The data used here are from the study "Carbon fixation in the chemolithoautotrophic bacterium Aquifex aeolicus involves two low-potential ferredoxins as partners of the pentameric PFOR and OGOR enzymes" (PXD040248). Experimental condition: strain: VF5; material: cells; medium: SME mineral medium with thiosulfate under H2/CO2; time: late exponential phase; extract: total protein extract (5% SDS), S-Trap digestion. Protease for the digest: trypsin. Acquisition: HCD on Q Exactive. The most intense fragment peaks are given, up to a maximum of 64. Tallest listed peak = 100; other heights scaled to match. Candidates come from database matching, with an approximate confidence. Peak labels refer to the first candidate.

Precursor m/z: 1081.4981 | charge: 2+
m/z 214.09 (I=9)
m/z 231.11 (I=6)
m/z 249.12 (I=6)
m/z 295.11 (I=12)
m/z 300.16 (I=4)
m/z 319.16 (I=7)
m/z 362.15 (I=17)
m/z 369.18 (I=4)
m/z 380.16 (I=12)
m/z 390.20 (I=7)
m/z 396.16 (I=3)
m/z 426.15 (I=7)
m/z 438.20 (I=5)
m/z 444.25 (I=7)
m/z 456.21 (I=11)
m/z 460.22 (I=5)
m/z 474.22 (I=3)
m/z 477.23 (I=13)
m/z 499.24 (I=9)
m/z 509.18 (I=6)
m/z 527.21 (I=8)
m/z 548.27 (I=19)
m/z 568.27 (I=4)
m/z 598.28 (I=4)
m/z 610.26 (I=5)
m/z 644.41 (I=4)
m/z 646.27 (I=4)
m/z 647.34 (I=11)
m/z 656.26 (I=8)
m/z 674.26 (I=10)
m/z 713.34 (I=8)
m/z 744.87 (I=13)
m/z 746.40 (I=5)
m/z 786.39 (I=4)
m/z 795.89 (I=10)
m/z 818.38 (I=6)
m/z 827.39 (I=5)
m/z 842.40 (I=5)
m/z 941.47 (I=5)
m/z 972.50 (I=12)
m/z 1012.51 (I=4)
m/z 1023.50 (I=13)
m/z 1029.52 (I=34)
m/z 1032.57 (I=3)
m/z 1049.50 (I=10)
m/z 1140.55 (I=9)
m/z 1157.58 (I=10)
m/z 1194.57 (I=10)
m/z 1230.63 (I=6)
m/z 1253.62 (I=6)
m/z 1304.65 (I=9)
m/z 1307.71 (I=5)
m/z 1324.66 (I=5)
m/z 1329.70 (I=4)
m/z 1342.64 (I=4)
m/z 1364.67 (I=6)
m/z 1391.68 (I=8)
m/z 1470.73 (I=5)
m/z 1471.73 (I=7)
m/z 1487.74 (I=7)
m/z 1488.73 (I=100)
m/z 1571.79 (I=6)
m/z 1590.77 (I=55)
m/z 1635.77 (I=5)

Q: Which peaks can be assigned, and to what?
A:
- b2-H2O, 231.11
- b2, 249.12
- internal FM(ox), 295.11
- y3, 319.16
- b3-H2O, 362.15
- b3, 380.16
- y4, 390.20
- internal MFM(ox), 426.15
- internal PSFQ, 460.22
- y5, 477.23
- y6, 548.27
- a5, 646.27
- y7, 647.34
- b5-H2O, 656.26
- b5, 674.26
- y15++, 744.87
- y8, 746.40
- y16-CH4SO++, 786.39
- y16++, 818.38
- y10, 972.50
- y11, 1029.52
- p-CH4SO++, 1049.50
- y12-NH3, 1140.55
- y12, 1157.58
- y13, 1304.65
- y14, 1391.68
- y15-H2O, 1470.73
- y15-NH3, 1471.73
- y15, 1488.73
- y16, 1635.77

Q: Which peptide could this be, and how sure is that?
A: {"FTMFM(ox)PSFQGPEVVASAGDK": "99%"}
Likely interfering peptide: EAVSSVPEGLGNPVNPFMYR (2+), giving b3 300.16, b5 474.22, y5 713.34, y6 827.39, y8 1023.50, y10 1194.57, y12 1364.67, y14 1590.77